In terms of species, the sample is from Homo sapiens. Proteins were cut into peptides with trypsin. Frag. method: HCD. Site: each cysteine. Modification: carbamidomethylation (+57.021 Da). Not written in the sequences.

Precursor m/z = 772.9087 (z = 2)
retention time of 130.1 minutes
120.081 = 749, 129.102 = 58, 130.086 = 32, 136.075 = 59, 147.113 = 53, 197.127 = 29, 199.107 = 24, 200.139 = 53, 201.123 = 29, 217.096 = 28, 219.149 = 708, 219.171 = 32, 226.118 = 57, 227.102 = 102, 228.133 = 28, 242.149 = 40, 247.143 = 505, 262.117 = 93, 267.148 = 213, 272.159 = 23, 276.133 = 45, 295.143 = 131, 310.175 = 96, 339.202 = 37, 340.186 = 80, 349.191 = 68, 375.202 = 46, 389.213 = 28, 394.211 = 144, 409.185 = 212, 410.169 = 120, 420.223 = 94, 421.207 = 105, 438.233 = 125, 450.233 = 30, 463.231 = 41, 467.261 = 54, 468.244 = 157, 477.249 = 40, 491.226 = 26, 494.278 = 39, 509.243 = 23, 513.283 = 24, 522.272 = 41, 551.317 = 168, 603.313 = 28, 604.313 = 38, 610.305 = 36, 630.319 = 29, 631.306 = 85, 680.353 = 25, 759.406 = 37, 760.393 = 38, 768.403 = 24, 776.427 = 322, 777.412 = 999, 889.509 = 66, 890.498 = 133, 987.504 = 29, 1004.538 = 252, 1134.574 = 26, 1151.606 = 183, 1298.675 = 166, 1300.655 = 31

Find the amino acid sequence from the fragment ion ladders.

The neutral mass calculated from the precursor m/z 772.9087 and charge 2+ is 1543.803 Da.

y ladder from the C-terminus, baseline water + proton = 19.018:
y1 147.113: +128.095 = K
y2 310.175: +163.062 = Y
y3 438.233: +128.058 = Q
y4 551.317: +113.084 = L/I
y5 680.353: +129.036 = perhaps E
y6 777.412: +97.059 = P
y7 890.498: +113.086 = L/I
y8 1004.538: +114.040 = N
y9 1151.606: +147.068 = F
y10 1298.675: +147.069 = F
Last y -> MH+ (whole peptide): 246.14 = a mass that would fit F + V

b ladder from the N-terminus, baseline proton = 1.007:
b2 247.143: +246.136 = a mass that would fit F + V
b3 394.211: +147.068 = F
b 768.403: +374.192 = a stretch of undetermined residues

That gives [246.136 Da]FFNLP[129.036 Da]LQYK; these steps do not settle the rest. Mass does not tell L from I, so L stands for either.

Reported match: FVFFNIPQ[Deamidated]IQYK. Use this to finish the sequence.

246.136: FV, 246.137 by calculation
129.036: Q[Deamidated], 129.043 by calculation
Total: 1543.808 Da calculated, 1543.803 Da from the precursor.

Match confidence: 0.99
Matched peaks:
| m/z | ion |
|---|---|
| 120.08 | imm(F) |
| 129.10 | y1-H2O |
| 130.09 | y1-NH3 |
| 136.08 | imm(Y) |
| 147.11 | y1 |
| 199.11 | internal PQ[Deamidated]-CO |
| 200.14 | internal NI-CO |
| 219.15 | a2 |
| 227.10 | internal PQ[Deamidated] |
| 228.13 | internal NI |
| 242.15 | internal IQ |
| 247.14 | b2 |
| 262.12 | internal FN |
| 267.15 | internal FF-CO |
| 295.14 | internal FF |
| 310.18 | y2 |
| 340.19 | internal IPQ[Deamidated] |
| 375.20 | internal FNI |
| 389.21 | y6++ |
| 394.21 | b3 |
| 409.19 | internal FFN |
| 420.22 | y3-H2O |
| 421.21 | y3-NH3 |
| 438.23 | y3 |
| 468.24 | internal PQ[Deamidated]IQ |
| 522.27 | internal FFNI |
| 551.32 | y4 |
| 631.31 | internal PQ[Deamidated]IQY |
| 680.35 | y5 |
| 768.40 | b6 |
| 777.41 | y6 |
| 890.50 | y7 |
| 987.50 | y8-NH3 |
| 1004.54 | y8 |
| 1134.57 | y9-NH3 |
| 1151.61 | y9 |
| 1298.68 | y10 |